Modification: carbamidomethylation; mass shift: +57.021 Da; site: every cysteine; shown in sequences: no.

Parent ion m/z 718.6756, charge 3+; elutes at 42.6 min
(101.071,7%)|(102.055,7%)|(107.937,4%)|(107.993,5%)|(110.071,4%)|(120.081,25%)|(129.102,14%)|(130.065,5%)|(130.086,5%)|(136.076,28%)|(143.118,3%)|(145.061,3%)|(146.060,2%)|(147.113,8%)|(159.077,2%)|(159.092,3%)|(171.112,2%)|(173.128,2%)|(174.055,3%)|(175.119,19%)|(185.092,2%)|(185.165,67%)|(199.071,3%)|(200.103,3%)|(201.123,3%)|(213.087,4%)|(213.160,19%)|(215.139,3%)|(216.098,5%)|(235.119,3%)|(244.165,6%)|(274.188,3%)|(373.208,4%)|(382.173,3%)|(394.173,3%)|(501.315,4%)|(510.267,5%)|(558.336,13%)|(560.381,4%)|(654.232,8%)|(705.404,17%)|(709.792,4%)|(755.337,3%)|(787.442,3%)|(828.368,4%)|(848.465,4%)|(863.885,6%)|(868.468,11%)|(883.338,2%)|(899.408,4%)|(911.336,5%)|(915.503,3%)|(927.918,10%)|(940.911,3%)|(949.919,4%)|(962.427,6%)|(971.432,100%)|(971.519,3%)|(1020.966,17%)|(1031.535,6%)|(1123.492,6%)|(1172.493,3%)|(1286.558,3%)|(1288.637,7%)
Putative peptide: IVSGAAETDQEYYFGQVVR, carrying a sodium ion in place of a proton (+21.982 Da) at an undetermined site
Probability correct: 90%
Protein match: Complement factor H (Cfh, P06909)
Protein's organism: Mus musculus
Neutral mass: 2153.005 Da
Matched peaks: {"imm(Q)": 101.071, "imm(E)": 102.055, "imm(F)": 120.081, "imm(Y)": 136.076, "internal SG": 145.061, "y1+": 175.119, "a2+": 185.165, "internal GAA": 200.103, "b2+": 213.160, "internal SGA": 216.098, "y2+": 274.188, "y4+": 501.315, "y5+": 558.336, "y6+": 705.404, "y12-NH3++": 755.337, "y13++": 828.368, "y14++": 863.885, "y7+": 868.468, "y15++": 899.408, "y16++": 927.918, "y17-H2O++": 962.427, "y17++": 971.432, "y18++": 1020.966, "y8+": 1031.535, "b11+": 1123.492, "b12+": 1286.558, "y10+": 1288.637}

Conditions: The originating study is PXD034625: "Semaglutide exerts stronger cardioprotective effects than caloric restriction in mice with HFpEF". Species of origin: Mus musculus. Sample conditions: material: blood plasma. Digest: trypsin. Fragmented by HCD.